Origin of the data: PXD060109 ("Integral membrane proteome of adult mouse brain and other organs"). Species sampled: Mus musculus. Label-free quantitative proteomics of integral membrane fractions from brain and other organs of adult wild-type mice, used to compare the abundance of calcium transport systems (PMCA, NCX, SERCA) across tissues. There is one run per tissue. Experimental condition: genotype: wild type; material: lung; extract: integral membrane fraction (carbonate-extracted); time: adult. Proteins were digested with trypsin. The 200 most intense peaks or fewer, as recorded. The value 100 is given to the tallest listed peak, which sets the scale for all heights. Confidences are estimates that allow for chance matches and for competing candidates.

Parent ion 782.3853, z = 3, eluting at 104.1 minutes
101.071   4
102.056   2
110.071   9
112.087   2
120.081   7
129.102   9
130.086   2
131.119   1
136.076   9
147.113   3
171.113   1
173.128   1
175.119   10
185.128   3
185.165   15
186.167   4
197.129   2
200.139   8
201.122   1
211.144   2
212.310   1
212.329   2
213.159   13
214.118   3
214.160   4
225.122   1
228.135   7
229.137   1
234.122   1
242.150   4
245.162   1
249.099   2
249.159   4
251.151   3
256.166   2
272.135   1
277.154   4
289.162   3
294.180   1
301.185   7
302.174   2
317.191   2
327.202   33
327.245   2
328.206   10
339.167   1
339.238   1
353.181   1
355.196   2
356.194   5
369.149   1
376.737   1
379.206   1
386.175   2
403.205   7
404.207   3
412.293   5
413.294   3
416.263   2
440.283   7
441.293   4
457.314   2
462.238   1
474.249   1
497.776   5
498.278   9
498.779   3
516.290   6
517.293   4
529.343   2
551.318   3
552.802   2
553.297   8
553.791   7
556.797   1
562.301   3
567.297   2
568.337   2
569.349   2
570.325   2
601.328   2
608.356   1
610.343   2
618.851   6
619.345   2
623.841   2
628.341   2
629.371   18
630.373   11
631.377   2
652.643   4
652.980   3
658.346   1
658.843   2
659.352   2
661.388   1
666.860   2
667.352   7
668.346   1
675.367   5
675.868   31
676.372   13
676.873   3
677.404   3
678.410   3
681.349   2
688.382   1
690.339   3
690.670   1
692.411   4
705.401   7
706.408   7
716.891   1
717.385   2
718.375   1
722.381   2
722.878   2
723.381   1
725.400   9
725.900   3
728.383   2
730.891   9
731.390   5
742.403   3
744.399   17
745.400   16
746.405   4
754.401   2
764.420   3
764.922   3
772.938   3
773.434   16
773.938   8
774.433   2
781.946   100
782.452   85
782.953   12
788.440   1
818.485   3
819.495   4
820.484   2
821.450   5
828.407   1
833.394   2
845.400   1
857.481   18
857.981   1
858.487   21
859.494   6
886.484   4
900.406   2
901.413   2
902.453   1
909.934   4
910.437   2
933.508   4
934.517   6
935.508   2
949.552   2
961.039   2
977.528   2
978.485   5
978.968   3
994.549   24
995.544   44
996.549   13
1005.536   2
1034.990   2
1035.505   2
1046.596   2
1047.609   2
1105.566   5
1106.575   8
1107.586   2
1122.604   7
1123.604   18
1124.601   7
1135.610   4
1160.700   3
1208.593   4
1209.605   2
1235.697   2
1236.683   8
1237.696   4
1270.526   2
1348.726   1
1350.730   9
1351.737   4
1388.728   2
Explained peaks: 175.119: y1, 317.191: y3, 416.263: y4, 529.343: y5, 692.411: y6, 821.450: y7, 949.552: y8, 1135.610: y10, 845.400: y14++, 909.934: y15++, 652.643: y16+++, 1034.990: y17++, 690.339: y17+++, 277.154: b2, 900.406: b7, 249.159: a2, 102.056: E immonium, 110.071: H immonium, 112.087: R-NH3 immonium, 120.081: F immonium, 136.076: Y immonium, 652.980: y16+++ M+1, 690.670: y17+++ M+1, 901.413: b7 M+1, 910.437: y15++ M+1
Best candidate: YLLHEEDYFGEKEYLVAAR (good, 90%)
Formula: C109H157N25O33; Error: -1.5 ppm; Explained intensity: 9%; Bonds covered: 13 of 18; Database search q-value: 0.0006; Precursor neutral mass: 2344.134 Da
Further peaks fit a co-eluting peptide: LVNLQHLDLLNNR/2 at m/z 781.45, with 213.159: b2, 289.162: y2, 327.202: b3, 403.205: y3, 440.283: b4, 516.290: y4, 629.371: y5, 705.401: b6, 744.399: y6, 818.485: b7, 857.481: y7, 933.508: b8, 1046.596: b9, 1122.604: y9